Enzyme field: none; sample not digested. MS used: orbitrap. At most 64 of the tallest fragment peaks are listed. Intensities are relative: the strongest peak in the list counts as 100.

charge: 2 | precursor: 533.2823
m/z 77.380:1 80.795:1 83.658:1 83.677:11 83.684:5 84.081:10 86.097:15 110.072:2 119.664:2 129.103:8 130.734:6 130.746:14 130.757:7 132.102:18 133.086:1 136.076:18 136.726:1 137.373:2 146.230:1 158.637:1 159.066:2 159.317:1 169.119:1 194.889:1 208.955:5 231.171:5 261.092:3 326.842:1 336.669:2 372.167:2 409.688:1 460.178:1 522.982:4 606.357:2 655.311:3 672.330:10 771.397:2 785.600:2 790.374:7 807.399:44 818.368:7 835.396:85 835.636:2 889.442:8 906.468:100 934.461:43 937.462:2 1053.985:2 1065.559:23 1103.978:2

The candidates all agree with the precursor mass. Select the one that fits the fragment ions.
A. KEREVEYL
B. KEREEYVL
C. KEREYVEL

Final answer: B, KEREEYVL. b and y ion matches: 4 for A, 7 for B and 3 for C.

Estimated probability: 99%
Peak annotations: {"84.08": "immonium K-NH3", "86.10": "immonium L/I", "132.10": "y(1)", "136.08": "immonium Y", "231.17": "y(2)", "336.67": "b(5) 2+", "409.69": "b(6)-NH3 2+", "655.31": "b(5)-NH3", "672.33": "b(5)", "807.40": "a(6)", "818.37": "b(6)-NH3", "835.40": "b(6)", "906.47": "a(7)", "934.46": "b(7)", "937.46": "y(7)", "1065.56": "precursor"}